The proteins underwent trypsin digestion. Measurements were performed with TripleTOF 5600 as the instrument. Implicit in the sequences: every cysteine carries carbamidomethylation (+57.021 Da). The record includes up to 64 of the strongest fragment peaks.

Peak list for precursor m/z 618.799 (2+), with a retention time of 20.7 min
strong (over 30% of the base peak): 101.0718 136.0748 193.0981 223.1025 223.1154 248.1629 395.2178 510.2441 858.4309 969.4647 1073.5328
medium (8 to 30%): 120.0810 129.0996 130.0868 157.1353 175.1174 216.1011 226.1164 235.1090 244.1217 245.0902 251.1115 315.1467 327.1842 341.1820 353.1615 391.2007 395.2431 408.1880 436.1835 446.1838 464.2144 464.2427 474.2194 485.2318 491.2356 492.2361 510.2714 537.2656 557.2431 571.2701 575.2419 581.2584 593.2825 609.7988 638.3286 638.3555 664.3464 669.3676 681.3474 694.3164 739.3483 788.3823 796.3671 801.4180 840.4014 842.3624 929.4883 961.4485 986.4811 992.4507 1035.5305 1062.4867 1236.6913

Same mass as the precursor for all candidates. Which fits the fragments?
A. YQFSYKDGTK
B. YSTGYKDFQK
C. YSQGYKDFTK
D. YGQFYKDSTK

C, peptide YSQGYKDFTK.

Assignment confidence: secure
Fragment annotation: 101.0718 is Q immonium; 120.0810 is F immonium; 130.0868 is y1-NH3; 136.0748 is Y immonium; 248.1629 is y2; 391.2007 is int KDF; 408.1880 is a4; 436.1835 is b4; 464.2144 is int GYKD; 485.2318 is y8-NH3²⁺; 492.2361 is y4-H2O; 537.2656 is y9²⁺; 609.7988 is precursor-H2O²⁺; 638.3555 is y5; 801.4180 is y6; 842.3624 is b7; 858.4309 is y7; 969.4647 is y8-NH3; 986.4811 is y8; 1073.5328 is y9